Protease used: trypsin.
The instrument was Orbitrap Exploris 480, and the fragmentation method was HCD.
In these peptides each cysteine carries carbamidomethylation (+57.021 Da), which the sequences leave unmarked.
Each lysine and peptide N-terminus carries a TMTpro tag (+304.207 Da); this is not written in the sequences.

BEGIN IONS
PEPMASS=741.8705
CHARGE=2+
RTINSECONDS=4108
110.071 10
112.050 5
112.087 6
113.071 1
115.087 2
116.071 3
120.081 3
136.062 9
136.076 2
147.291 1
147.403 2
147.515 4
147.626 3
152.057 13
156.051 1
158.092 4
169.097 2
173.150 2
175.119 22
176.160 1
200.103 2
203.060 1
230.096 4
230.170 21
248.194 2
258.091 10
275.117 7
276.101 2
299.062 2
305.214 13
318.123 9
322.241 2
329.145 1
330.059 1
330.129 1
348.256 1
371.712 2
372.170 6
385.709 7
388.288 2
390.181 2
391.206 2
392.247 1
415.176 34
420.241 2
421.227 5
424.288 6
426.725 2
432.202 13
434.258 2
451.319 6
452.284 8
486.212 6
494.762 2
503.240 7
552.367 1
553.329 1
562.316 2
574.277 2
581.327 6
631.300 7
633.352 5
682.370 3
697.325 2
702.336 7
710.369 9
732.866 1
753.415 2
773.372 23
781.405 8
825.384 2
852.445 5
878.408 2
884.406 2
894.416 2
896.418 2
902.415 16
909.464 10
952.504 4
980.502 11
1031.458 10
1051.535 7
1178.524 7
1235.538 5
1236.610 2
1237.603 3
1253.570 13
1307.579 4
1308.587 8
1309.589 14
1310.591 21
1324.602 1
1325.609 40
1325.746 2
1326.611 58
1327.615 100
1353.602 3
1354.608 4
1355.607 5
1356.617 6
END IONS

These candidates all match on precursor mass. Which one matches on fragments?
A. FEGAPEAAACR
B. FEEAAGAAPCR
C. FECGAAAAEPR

FEEAAGAAPCR (B). Matched b and y ions by option: 5 for A, 17 for B and 5 for C.

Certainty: very high, 99%
Marked peaks:
112.09  immonium R-17
120.08  immonium F
158.09  y1-17
175.12  y1
200.10  AAG internal
305.21  whole tag
318.12  y2-17
329.15  EAAG internal
330.13  EEA internal
415.18  y3-17
424.29  a1
432.20  y3
452.28  b1
486.21  y4-17
503.24  y4
553.33  a2
574.28  y5
581.33  b2
631.30  y6
682.37  a3
702.34  y7
710.37  b3
732.87  precursor-18(2+)
753.42  a4
773.37  y8
781.41  b4
852.45  b5
884.41  y9-18
902.42  y9
909.46  b6
952.50  a7
980.50  b7
1031.46  y10
1051.54  b8